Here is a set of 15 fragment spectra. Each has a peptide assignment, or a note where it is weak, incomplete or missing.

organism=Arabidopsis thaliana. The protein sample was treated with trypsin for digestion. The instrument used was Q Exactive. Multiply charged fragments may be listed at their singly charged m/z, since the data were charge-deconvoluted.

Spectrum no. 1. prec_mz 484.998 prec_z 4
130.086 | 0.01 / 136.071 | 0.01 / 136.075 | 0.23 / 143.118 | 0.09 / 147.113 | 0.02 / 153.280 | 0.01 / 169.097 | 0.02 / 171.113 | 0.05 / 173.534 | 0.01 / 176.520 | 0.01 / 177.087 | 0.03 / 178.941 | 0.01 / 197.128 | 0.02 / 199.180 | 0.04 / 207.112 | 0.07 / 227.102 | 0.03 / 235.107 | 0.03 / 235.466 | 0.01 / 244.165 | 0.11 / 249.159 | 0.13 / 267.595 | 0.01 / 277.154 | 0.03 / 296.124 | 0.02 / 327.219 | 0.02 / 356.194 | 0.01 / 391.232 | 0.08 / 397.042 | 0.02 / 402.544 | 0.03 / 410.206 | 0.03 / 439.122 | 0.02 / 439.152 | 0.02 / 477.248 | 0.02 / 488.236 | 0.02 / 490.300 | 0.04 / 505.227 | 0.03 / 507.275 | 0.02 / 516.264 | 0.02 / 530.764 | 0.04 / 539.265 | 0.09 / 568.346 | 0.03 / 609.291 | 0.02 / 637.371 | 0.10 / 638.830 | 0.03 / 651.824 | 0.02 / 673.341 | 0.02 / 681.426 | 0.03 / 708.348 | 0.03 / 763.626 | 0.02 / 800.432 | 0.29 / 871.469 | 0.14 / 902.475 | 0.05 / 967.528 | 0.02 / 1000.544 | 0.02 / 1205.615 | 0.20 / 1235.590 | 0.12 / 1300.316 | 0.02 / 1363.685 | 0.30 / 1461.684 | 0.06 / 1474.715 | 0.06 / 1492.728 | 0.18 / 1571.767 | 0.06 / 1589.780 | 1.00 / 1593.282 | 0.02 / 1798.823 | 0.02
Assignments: y1 +K (147.113), y11 (1205.615), y12 2+ +A (638.830), y13 +S (1363.685), y14 +E (1492.728), y15 +P (1589.780), b2 +LY (277.154), y1-NH3 (130.086), y13-H2O 2+ (673.341), y14-H2O (1474.715), y15-H2O (1571.767), a2 (249.159), int AP (169.097), int YA-CO (207.112), int PE (227.102), int YA (235.107), Y immonium (136.075)
Possible sequences: {"LYAPESAPALALNAQIEK plus a calcium ion in place of two protons (+37.947 Da), site not determined": "low, 40%", "other": "low, 60%"}
Neutral mass: 1935.963 Da

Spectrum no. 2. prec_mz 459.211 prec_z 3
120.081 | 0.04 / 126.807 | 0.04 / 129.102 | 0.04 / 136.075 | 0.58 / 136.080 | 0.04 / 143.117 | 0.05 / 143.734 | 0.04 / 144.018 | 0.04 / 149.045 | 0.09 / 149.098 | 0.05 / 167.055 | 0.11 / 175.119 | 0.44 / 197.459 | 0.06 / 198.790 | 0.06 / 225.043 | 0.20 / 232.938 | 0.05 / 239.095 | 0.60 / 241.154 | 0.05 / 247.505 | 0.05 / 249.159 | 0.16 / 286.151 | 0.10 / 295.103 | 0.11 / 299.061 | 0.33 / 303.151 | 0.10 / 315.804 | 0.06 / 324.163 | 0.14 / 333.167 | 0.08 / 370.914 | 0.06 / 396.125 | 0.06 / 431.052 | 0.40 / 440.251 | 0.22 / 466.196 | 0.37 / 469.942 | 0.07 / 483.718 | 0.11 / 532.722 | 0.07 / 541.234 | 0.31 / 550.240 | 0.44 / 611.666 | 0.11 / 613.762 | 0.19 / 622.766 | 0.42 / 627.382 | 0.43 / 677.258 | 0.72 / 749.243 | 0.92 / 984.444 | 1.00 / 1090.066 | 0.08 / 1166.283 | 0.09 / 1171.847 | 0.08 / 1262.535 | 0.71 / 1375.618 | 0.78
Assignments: y1 +R (175.119), y5 (627.382), y8 +GFD(+37.95) (984.444), y9 2+ +D (550.240), y10 +Y (1262.535), b6 (749.243), y2-H2O (286.151), y8-H2O 2+ (483.718), y9-H2O 2+ (541.234), y10-H2O 2+ (622.766), a2 (249.159), parent (1375.618), F immonium (120.081), Y immonium (136.075)
Possible sequences: {"LYDGFDPILER with a calcium ion in place of two protons (+37.947 Da); the site is not settled": "fairly high, 90%"}
Neutral mass: 1374.611 Da

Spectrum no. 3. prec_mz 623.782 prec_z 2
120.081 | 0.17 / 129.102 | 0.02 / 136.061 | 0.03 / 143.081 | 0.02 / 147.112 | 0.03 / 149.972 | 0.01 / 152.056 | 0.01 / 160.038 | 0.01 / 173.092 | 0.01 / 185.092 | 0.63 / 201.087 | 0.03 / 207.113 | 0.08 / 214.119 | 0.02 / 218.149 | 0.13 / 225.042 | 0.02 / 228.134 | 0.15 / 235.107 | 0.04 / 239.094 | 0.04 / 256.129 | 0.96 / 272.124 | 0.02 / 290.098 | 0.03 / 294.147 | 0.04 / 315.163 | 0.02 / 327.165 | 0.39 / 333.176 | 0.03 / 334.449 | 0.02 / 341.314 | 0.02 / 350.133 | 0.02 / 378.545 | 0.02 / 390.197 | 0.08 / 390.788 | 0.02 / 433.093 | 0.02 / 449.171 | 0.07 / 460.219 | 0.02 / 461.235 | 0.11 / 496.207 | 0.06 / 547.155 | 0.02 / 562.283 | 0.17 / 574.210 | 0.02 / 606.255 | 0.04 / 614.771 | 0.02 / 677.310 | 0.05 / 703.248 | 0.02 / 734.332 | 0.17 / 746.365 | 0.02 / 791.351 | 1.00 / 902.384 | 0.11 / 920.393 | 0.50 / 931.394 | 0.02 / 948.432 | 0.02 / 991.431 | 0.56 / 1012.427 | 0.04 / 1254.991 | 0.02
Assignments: y1 +K (147.112), y2 +A (218.149), y3 +D (333.176), y4 +G (390.197), y5 +A (461.235), y6 +T (562.283), y7 +D (677.310), y8 +G (734.332), y9 +G (791.351), y10 +E (920.393), y11 +A (991.431), b2 +(+42.01)-AA (185.092), b3 +A (256.129), b4 +A (327.165), y1-H2O (129.102), y3-H2O (315.163), y10-H2O (902.384), a3 (228.134), parent-H2O 2+ (614.771), int AA (143.081), int TA (173.092), int AE (201.087), int AAA (214.119), int AAE (272.124)
Possible sequences: {"(+42.01)-AAAAEGGDTAGDAK": "fairly high, 90%"}
PTMs: acetylation on the N-terminus
Elemental formula: C49H79N15O23
Bonds covered: 12 of 13
Neutral mass: 1245.549 Da

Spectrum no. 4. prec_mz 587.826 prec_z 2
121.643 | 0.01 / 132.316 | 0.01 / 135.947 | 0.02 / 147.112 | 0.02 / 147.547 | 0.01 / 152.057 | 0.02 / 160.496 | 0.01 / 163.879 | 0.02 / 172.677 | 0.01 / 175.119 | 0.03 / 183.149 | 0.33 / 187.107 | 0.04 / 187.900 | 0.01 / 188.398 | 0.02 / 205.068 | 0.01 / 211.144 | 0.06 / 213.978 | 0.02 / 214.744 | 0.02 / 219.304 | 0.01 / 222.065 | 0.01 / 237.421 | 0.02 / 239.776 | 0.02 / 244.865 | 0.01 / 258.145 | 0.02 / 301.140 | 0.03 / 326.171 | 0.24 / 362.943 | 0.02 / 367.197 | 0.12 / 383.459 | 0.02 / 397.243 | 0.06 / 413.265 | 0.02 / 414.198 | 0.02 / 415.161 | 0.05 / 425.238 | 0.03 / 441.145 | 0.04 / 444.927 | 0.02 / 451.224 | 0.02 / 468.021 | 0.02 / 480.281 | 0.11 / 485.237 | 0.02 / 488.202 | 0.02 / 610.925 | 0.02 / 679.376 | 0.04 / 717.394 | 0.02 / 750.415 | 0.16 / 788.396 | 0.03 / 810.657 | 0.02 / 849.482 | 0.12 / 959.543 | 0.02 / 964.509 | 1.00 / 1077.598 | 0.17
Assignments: y1 +K (147.112), y3 +GY (367.197), y4 +I (480.281), y6 +QA (679.376), y7 +A (750.415), y8 +V (849.482), y9 +D (964.509), y10 +I (1077.598), b2 +PI (211.144), b3 +D (326.171), b4 +V (425.238), a2 (183.149), a4 (397.243), int DVAQ (414.198)
Possible sequences: {"PIDVAQAIGYK": "high, 99%"}
PTMs: none
Elemental formula: C54H87N13O16
Bonds covered: 8 of 10
Neutral mass: 1173.637 Da

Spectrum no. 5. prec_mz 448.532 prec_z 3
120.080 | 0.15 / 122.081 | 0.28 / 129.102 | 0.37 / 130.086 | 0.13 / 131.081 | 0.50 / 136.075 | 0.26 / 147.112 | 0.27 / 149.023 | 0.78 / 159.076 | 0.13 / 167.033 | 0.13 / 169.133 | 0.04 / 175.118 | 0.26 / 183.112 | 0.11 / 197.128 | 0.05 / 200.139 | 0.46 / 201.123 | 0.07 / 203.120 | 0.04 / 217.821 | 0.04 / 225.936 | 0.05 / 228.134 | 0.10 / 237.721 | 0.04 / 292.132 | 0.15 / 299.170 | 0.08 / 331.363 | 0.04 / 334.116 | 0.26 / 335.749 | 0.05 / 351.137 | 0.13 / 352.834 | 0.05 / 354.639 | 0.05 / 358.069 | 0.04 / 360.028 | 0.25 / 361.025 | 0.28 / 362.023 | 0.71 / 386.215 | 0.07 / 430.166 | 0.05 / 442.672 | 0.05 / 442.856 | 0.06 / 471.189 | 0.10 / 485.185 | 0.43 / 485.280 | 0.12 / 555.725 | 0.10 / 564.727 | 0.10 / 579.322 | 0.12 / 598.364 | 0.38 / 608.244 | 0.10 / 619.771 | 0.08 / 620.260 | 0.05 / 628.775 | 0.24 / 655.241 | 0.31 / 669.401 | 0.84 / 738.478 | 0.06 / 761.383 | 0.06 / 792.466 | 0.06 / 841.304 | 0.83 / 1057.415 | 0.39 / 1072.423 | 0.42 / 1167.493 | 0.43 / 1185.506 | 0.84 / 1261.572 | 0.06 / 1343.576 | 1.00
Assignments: y1 +K (147.112), y9 (1072.423), y10 +L (1185.506), y11 2+ +A (628.775), b2 +SA (159.076), b6 (655.241), b8 +AD (841.304), y1-H2O (129.102), y1-NH3 (130.086), y10-H2O (1167.493), y11-H2O 2+ (619.771), y11-NH3 2+ (620.260), a2 (131.081), parent-NH3 3+ (442.856), parent (1343.576)
Possible sequences: {"SALMVDADQVEK with a calcium ion in place of two protons (+37.947 Da); the site is not settled": "fairly high, 90%"}
Neutral mass: 1342.574 Da

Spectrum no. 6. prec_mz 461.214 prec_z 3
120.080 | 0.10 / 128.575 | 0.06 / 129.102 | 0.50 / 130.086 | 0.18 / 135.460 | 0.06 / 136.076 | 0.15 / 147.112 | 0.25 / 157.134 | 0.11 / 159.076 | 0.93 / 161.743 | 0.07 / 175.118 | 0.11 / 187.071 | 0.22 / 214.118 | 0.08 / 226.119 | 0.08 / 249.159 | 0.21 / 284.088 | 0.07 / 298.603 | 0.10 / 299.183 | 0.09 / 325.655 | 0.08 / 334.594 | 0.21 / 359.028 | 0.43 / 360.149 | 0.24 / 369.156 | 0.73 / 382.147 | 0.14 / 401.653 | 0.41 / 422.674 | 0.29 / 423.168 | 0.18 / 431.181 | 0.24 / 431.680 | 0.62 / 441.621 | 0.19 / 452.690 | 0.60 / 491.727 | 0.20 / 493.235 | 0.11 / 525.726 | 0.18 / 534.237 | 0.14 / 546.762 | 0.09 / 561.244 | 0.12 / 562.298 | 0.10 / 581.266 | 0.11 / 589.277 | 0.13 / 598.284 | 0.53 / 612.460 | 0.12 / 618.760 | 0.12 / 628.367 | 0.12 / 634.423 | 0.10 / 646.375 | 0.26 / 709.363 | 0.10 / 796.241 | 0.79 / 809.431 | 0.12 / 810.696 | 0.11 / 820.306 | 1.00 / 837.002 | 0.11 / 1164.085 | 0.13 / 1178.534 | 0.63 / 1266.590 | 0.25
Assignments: y1 +K (147.112), y8 2+ (491.727), y10 2+ +NV (598.284), y11 +A (1266.590), b2 +DA (187.071), b7 (796.241), y1-H2O (129.102), y1-NH3 (130.086), y10-NH3 (1178.534), y10-H2O 2+ (589.277), b3-NH3 (284.088), a2 (159.076)
Possible sequences: {"DANVDDQIVLNK plus a calcium ion in place of two protons (+37.947 Da), site not determined": "low, 40%", "other": "low, 60%"}
Neutral mass: 1380.620 Da

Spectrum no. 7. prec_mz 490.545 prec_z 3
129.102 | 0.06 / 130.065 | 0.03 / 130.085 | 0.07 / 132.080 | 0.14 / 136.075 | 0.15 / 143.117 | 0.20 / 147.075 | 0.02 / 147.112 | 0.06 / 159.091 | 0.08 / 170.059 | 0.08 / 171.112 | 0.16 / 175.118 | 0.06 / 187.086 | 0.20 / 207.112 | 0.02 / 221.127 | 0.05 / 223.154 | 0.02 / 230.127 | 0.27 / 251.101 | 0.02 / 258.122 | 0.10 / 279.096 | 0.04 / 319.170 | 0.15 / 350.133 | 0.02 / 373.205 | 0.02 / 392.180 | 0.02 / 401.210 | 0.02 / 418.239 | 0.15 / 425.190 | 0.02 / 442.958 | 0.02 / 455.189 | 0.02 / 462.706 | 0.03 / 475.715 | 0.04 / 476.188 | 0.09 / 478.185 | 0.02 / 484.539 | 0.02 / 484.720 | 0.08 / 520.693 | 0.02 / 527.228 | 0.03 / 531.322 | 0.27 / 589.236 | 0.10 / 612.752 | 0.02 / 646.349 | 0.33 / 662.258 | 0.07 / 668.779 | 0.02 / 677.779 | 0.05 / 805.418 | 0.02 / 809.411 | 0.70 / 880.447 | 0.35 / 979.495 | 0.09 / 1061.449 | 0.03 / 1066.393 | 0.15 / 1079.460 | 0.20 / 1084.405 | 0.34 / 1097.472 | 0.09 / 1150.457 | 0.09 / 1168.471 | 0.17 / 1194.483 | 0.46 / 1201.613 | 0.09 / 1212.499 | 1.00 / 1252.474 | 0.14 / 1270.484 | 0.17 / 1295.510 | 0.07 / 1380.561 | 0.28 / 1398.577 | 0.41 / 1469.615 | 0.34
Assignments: y1 +K (147.112), y3 +PE (373.205), y9 (1097.472), y10 +D (1212.499), y11 +W (1398.577), b2 +AW (258.122), y1-H2O (129.102), y1-NH3 (130.085), y9-H2O (1079.460), y11-H2O (1380.561), a2 (230.127), parent-H2O 3+ (484.539), parent (1469.615), W immonium (159.091)
Possible sequences: {"AWDETLNTQPEK + a calcium ion in place of two protons (+37.947 Da) (site open)": "fairly high, 90%"}
Neutral mass: 1468.613 Da

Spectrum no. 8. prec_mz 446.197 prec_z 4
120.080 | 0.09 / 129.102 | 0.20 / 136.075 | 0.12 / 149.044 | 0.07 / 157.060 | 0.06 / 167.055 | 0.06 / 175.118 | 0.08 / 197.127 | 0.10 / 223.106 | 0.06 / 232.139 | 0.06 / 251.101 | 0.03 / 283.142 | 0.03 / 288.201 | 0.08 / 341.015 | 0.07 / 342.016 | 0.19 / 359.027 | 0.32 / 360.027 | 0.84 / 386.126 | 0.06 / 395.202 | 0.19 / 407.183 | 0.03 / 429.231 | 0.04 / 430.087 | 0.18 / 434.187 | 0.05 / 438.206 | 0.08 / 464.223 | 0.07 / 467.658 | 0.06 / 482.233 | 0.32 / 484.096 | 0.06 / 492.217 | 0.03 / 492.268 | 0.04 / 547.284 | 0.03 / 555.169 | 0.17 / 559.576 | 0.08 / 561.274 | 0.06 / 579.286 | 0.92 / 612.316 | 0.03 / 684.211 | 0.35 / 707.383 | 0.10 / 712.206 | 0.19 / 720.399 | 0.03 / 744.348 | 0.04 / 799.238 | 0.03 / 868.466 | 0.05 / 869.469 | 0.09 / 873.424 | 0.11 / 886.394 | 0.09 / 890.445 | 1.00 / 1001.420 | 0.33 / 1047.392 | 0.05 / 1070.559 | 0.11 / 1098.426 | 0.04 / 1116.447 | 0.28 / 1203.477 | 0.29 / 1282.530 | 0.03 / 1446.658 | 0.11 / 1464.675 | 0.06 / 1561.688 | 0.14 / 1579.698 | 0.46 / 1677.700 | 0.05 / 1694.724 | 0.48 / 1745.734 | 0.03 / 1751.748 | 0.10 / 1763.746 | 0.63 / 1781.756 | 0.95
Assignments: y1 +R (175.118), y2 +G (232.139), y3 +Y (395.202), y4 +S (482.233), y5 +P (579.286), y6 +K (707.383), y8 2+ +YI (492.268), y9 +S (1070.559), y12 +QVE(+37.95) (1464.675), y13 +D (1579.698), y14 +D (1694.724), b6 (712.206), b7 +S (799.238), b10 +YIK (1203.477), y4-H2O (464.223), y5-H2O (561.274), y12-H2O (1446.658), y13-H2O (1561.688), y14-NH3 (1677.700), b11-H2O (1282.530), a6 (684.211), parent (1781.756), Y immonium (136.075)
Possible sequences: {"SDDQVESYIKPSYGR + a calcium ion in place of two protons (+37.947 Da) (site open)": "fairly high, 90%"}
Neutral mass: 1780.759 Da

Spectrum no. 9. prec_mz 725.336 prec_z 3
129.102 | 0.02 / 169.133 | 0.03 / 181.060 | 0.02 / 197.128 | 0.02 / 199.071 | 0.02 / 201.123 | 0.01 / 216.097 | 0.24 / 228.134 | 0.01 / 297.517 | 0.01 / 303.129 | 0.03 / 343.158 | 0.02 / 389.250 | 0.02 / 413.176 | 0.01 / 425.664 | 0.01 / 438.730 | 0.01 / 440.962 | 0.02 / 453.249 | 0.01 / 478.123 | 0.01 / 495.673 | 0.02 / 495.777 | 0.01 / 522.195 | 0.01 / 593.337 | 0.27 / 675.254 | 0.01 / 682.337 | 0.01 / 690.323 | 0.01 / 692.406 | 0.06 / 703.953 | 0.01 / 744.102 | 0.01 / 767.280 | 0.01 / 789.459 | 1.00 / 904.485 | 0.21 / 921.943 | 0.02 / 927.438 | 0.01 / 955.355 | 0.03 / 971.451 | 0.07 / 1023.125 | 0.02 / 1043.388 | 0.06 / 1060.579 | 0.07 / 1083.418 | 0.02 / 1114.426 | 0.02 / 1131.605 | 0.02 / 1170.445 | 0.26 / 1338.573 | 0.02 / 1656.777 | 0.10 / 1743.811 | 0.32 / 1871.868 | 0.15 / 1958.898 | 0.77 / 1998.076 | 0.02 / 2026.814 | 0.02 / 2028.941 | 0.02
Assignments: y3 +LTR (389.250), y5 +GF (593.337), y6 +V (692.406), y7 +P (789.459), y8 +D (904.485), y10 +GV (1060.579), y11 +A (1131.605), y16 (1656.777), y17 +S (1743.811), y18 +Q (1871.868), y19 +S (1958.898), b2 +SQ (216.097), b3 +S (303.129), b10 (1043.388), b11 +A (1114.426), y18-H2O 2+ (927.438), b2-NH3 (199.071), b4-H2O (413.176), int PV-CO (169.133), int PV (197.128), int AGV (228.134), int AGVD (343.158)
Possible sequences: {"SQSQSTSDAEAGVDPVGFLTR with a sodium ion in place of a proton (+21.982 Da) (unlocalised)": "fairly high, 90%"}
Neutral mass: 2172.986 Da

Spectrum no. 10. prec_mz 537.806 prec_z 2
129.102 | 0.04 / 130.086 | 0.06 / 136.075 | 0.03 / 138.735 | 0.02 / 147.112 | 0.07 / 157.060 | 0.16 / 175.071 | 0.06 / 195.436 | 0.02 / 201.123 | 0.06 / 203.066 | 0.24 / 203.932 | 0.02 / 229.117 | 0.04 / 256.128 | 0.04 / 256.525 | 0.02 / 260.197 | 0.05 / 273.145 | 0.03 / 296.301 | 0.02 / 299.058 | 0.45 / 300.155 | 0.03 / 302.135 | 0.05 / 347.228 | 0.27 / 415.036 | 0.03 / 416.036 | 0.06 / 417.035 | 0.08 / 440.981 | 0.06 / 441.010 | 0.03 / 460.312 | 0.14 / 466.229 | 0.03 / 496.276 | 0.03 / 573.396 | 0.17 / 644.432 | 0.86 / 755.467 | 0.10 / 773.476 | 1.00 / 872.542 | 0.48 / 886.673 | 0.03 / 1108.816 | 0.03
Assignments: y1 +K (147.112), y2 +L (260.197), y3 +S (347.228), y4 +L (460.312), y5 +L (573.396), y6 +A (644.432), y7 +E (773.476), y8 +V (872.542), b2 +SD (203.066), b3 +V (302.135), y1-H2O (129.102), y1-NH3 (130.086), y7-H2O (755.467), a2 (175.071), int LS (201.123), int VE (229.117), int VEA (300.155)
Possible sequences: {"SDVEALLSLK": "high, 99%"}
PTMs: none
Elemental formula: C47H83N11O17
Bonds covered: 8 of 9
Neutral mass: 1073.597 Da
Termini: one end was not made by the enzyme

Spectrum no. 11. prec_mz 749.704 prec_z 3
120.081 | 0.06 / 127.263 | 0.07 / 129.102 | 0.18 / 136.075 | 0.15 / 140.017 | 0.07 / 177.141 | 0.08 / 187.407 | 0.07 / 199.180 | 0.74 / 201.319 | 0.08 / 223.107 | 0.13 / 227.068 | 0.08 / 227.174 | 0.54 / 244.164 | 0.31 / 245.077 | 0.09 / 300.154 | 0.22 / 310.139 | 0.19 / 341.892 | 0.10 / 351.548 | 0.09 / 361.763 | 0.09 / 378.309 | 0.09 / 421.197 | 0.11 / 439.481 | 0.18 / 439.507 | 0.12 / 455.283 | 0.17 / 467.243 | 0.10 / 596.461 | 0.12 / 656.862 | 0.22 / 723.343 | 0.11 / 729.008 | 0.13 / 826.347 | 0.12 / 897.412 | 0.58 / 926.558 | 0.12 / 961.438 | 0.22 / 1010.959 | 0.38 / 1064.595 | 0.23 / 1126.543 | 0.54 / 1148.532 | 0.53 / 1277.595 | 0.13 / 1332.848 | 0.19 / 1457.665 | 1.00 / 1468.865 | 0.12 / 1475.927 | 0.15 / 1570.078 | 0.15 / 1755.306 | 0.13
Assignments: y2 +PK (244.164), y7 (897.412), y10 +PGP (1148.532), y13 +PPD (1457.665), y17 2+ (961.438), y18 2+ +V (1010.959), b2 +LI (227.174), b4 +VE (455.283), y1-H2O (129.102), y5-H2O 2+ (310.139), a2 (199.180), int VEA (300.154), Y immonium (136.075)
Possible sequences: {"LIVEAYTPPDPGPYPQDQPK + a sodium ion in place of a proton (+21.982 Da) (site open)": "low, 40%", "other": "low, 60%"}
Neutral mass: 2246.090 Da

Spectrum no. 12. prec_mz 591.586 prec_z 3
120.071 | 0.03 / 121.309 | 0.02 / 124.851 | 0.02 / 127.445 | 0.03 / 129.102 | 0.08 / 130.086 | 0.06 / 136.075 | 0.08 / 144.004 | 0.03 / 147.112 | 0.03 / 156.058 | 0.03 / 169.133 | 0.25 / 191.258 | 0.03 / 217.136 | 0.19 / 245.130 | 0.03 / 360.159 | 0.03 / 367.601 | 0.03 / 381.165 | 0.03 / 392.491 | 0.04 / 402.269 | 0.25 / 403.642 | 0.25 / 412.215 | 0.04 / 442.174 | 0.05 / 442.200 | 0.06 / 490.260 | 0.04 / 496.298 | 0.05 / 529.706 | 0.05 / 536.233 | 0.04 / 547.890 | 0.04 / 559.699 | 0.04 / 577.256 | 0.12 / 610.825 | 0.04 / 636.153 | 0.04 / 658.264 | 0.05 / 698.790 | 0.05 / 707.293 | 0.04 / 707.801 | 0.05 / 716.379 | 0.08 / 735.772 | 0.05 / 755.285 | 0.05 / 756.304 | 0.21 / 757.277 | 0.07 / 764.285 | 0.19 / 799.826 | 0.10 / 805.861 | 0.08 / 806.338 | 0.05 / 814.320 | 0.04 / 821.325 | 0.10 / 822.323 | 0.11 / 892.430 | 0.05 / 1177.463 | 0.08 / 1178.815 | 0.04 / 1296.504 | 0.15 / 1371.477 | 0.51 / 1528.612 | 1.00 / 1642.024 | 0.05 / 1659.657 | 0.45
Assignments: y1 +K (147.112), y4 +VGV (402.269), y11 (1177.463), y13 2+ +VH (707.293), y14 +D (1528.612), y15 +M (1659.657), b2 +LM (245.130), b3 +D (360.159), b7 2+ (403.642), b12 (1371.477), b13 2+ +V (735.772), b14 2+ +G (764.285), y1-H2O (129.102), y1-NH3 (130.086), y12-H2O (1296.504), y13-NH3 2+ (698.790), y14-NH3 2+ (756.304), y15-H2O 2+ (821.325), b14-H2O 2+ (755.285), a2 (217.136), Y immonium (136.075)
Possible sequences: {"LMDVHGDYSAEDVGVK + a calcium ion in place of two protons (+37.947 Da) (site open)": "fairly high, 90%"}
Neutral mass: 1771.736 Da

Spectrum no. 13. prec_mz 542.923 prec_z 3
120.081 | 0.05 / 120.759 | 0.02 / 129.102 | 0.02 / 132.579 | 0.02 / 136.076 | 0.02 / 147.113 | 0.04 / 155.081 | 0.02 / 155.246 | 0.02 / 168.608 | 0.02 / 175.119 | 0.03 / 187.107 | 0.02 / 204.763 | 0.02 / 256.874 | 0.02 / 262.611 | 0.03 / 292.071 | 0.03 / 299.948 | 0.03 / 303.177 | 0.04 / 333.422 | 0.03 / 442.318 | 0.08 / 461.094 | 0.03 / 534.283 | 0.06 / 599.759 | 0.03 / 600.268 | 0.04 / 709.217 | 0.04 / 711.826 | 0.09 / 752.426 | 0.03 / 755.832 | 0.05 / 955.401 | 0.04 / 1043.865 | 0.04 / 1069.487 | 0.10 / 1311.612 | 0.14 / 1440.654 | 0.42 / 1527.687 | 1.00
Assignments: y1 +R (175.119), y2 +Q (303.177), y9 (1069.487), y11 +LE (1311.612), y12 +E (1440.654), y13 +S (1527.687), b2 +VS (187.107), y12-H2O 2+ (711.826), y13-NH3 2+ (755.832)
Possible sequences: {"VSELEAQLESSEQR, carrying a sodium ion in place of a proton (+21.982 Da) at an undetermined site": "fairly high, 90%"}
Neutral mass: 1625.747 Da

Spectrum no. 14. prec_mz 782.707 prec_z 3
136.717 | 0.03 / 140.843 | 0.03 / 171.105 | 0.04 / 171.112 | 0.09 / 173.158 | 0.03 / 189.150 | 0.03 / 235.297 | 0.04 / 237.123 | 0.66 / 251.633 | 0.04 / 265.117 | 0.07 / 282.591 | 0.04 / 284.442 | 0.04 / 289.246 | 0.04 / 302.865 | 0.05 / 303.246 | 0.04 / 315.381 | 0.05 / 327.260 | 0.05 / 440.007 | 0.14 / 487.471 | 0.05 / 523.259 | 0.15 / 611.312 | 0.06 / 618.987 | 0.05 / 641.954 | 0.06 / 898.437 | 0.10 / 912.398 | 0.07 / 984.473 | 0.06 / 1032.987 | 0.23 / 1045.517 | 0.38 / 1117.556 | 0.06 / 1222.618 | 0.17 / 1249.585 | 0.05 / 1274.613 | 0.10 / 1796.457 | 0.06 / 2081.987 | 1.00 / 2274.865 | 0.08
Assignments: y10 (1045.517), y10 2+ (523.259), y12 +QT (1274.613), y17 2+ (898.437), y19 2+ +TA (984.473), y20 +N (2081.987), b2 +TY (265.117), y20-NH3 2+ (1032.987), a2 (237.123)
Possible sequences: {"TYNTAADSLLQTPTVDSENGVK, carrying a sodium ion in place of a proton (+21.982 Da) at an undetermined site": "low, 40%", "other": "low, 60%"}
Neutral mass: 2345.099 Da

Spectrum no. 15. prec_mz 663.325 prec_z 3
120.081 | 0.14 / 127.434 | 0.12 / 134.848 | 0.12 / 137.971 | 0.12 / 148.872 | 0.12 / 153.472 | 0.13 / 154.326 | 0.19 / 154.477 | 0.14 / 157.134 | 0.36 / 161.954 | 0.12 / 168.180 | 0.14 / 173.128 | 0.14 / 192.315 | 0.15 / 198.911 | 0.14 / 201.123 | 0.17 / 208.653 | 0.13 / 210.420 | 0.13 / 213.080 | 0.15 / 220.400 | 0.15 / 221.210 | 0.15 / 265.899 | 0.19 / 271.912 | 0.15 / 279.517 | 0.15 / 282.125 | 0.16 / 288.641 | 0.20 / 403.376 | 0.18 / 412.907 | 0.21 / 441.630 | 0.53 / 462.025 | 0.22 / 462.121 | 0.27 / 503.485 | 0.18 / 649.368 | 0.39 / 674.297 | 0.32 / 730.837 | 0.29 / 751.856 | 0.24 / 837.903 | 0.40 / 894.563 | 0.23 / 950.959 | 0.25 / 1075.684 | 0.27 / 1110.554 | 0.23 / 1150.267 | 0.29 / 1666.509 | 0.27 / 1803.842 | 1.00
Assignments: y5 (649.368), y11 2+ (674.297), y12 2+ +L (730.837), y14 2+ +TI (837.903), y15 +E (1803.842), a2 (157.134), F immonium (120.081)
Possible sequences: {"ALETILPSDDDFPYTIR and a sodium ion in place of a proton (+21.982 Da), position not fixed by the fragments": "low, 40%", "other": "low, 60%"}
Neutral mass: 1986.953 Da